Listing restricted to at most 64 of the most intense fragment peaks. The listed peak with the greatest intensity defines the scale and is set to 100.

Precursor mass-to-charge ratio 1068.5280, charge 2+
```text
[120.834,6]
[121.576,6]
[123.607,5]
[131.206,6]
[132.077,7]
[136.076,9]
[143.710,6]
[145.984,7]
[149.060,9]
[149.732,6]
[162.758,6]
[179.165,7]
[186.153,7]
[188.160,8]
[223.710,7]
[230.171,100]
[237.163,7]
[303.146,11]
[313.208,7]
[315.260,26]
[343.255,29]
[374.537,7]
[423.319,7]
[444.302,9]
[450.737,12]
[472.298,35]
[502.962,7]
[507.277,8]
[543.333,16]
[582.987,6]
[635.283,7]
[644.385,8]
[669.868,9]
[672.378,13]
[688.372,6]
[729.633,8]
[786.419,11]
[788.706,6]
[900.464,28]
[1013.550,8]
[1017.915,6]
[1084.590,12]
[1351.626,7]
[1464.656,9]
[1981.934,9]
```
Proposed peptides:
1. [TMT6plex]-LEAENNLAAYRQEADEA - 0.99
Modified residues: a TMT 6/10/11-plex tag on the N-terminus; Molecular formula: C87[13C]4H143N24[15N]O34; Precursor mass error: +3.8 ppm; Matched intensity: 57%; Bonds covered: 8 of 16; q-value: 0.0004; From protein: Glial fibrillary acidic protein (Gfap, P03995); Residues: 160-176; Species: Mus musculus; Measured neutral mass: 2135.041 Da; Cleavage: one end was not made by the enzyme; Residues whose order the peaks leave open: A9-A17
Fragment ions:
m/z 343.255: b(1)
m/z 472.298: b(2)
m/z 543.333: b(3)
m/z 672.378: b(4)
m/z 786.419: b(5)
m/z 900.464: b(6)
m/z 1013.550: b(7)
m/z 1084.590: b(8)
m/z 315.260: a(1)
m/z 444.302: a(2)
m/z 644.385: a(4)
m/z 136.076: Y immonium
m/z 230.171: tag ion

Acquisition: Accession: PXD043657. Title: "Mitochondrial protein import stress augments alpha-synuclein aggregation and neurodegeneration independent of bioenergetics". This one is from Mus musculus. Sample conditions: material: spinal cord, Triton X-100 insoluble fraction; extract: 0.5% Triton X-100 insoluble fraction. Protein digestion was performed with trypsin. Instrument | Orbitrap Fusion Lumos.